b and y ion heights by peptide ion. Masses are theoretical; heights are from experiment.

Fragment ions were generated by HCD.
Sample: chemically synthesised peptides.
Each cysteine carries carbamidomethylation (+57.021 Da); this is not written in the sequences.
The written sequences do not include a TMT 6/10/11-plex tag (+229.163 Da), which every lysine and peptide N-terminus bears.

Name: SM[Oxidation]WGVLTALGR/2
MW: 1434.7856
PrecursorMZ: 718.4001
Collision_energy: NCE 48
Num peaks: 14
175.12 100 y1
232.14 24 y2
317.20 96 b1
345.22 20 y3
416.26 47 y4
464.24 9 b2
517.31 19 y5
630.39 15 y6
650.32 5 b3
707.34 24 b4
729.46 4 y7
786.48 19 y8
806.41 16 b5
972.56 18 y9

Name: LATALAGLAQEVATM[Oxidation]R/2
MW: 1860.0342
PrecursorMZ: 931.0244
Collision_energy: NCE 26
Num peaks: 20
175.12 20 y1
343.25 60 b1
414.29 80 b2
494.24 20 y4
515.34 40 b3
586.38 60 b4
593.31 20 y5
699.46 100 b5
770.50 100 b6
827.52 20 b7
921.45 40 y8
940.60 60 b8
1011.64 20 b9
1091.55 80 y10
1162.59 60 y11
1268.74 20 b11
1275.67 40 y12
1346.71 20 y13
1447.76 40 y14
1518.79 40 y15

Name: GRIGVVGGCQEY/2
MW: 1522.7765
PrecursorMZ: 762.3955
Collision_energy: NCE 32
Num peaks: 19
182.08 13 y1
287.19 2 b1
311.12 2 y2
406.27 7 b6++
434.78 4 b7++
443.29 7 b2
463.29 6 b8++
543.31 23 b9++
607.34 58 b10++
613.40 4 b4
671.86 100 b11++
712.47 11 b5
811.54 15 b6
812.32 3 y7
868.56 7 b7
925.58 10 b8
1085.61 11 b9
1213.67 9 b10
1342.71 3 b11

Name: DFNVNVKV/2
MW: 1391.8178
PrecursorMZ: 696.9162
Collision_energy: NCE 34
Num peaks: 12
345.20 100 b1
475.34 69 y2
492.27 30 b2
574.41 26 y3
606.31 67 b3
638.38 86 b7++
705.38 46 b4
787.52 21 y5
819.42 55 b5
901.57 19 y6
918.49 37 b6
1048.64 26 y7

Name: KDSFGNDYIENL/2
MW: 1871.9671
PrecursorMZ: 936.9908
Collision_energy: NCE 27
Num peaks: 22
132.10 2 y1
246.14 7 y2
375.19 4 y3
488.27 2 y4
554.31 3 b6++
587.43 4 b1
611.83 76 b7++
651.33 2 y5
693.36 70 b8++
702.46 17 b2
749.90 78 b9++
789.49 2 b3
814.42 100 b10++
871.44 65 b11++
936.56 50 b4
993.58 2 b5
1107.62 3 b6
1171.53 2 y10
1222.65 10 b7
1385.71 7 b8
1498.79 6 b9
1627.84 2 b10

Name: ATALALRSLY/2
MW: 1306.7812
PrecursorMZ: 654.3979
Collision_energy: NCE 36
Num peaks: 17
182.08 9 y1
295.17 6 y2
301.21 25 b1
402.26 15 b2
463.80 47 b7++
473.29 28 b3
507.32 25 b8++
538.30 5 y4
563.86 24 b9++
586.38 55 b4
651.38 7 y5
657.41 100 b5
722.42 15 y6
770.50 34 b6
835.50 15 y7
906.54 24 y8
1007.59 50 y9

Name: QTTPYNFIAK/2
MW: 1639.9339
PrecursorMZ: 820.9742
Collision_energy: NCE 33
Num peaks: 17
358.23 95 b1
376.28 68 y1
447.31 80 y2
459.28 61 b2
541.32 4 y7++
560.32 100 b3
560.40 19 y3
591.84 2 y8++
707.47 22 y4
820.44 13 b5
934.48 18 b6
984.57 6 y6
1081.62 67 y7
1182.67 11 y8
1194.64 15 b8
1265.67 9 b9
1283.72 22 y9

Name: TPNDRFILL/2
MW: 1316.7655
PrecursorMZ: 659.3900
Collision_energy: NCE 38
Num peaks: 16
132.10 5 y1
245.19 22 y2
331.22 100 b1
407.22 57 b5++
480.76 21 b6++
494.28 2 y8++
537.30 35 b7++
542.31 14 b3
593.84 32 b8++
657.34 41 b4
661.44 51 y5
776.47 3 y6
890.51 2 y7
960.51 1 b6
987.56 62 y8
1073.59 2 b7